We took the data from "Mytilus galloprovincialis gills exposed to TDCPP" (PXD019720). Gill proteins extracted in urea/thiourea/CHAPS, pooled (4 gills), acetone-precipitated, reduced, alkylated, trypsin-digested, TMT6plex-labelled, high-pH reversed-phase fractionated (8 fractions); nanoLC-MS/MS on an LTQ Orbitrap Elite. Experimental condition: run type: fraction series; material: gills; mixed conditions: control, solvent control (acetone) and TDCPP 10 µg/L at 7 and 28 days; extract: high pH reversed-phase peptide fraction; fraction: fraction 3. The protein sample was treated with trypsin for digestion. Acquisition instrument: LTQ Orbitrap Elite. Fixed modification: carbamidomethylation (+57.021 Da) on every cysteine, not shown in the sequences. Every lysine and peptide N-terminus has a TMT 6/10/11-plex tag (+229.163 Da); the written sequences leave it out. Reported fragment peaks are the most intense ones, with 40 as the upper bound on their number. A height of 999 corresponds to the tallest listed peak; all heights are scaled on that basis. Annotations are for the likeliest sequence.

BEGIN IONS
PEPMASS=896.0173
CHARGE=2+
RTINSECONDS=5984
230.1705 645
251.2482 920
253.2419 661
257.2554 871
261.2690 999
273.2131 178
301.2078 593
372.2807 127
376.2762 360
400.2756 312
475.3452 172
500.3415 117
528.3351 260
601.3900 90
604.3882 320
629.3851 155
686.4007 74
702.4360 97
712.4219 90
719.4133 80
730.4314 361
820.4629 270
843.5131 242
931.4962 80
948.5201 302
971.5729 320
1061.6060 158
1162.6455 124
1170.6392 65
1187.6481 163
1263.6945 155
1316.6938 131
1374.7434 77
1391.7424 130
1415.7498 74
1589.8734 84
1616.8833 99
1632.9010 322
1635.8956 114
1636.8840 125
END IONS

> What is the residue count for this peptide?
It has 12 residues.

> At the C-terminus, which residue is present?
Lysine, K.

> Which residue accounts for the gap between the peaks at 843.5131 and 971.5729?
gap=128.0598; residue=glutamine (Q); residue mass=128.0586

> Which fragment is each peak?
376.2762 y1 +K, 475.3452 y2 +V, 604.3882 y3 +E, 719.4133 y4 +D, 820.4629 y5 +T, 948.5201 y6 +Q, 1061.6060 y7 +L, 1162.6455 y8 +T, 1263.6945 y9 +T, 301.2078 b1 +A, 400.2756 b2 +V, 528.3351 b3 +Q, 629.3851 b4 +T, 730.4314 b5 +T, 843.5131 b6 +L, 971.5729 b7 +Q, 1187.6481 b9 +TD, 1316.6938 b10 +E, 1415.7498 b11 +V, 931.4962 y6-NH3, 1374.7434 y10-NH3, 712.4219 b5-H2O, 273.2131 a1, 372.2807 a2, 500.3415 a3, 601.3900 a4, 702.4360 a5, 230.1705 tag ion

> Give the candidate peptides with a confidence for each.
AVQTTLQTDEVK (near certain)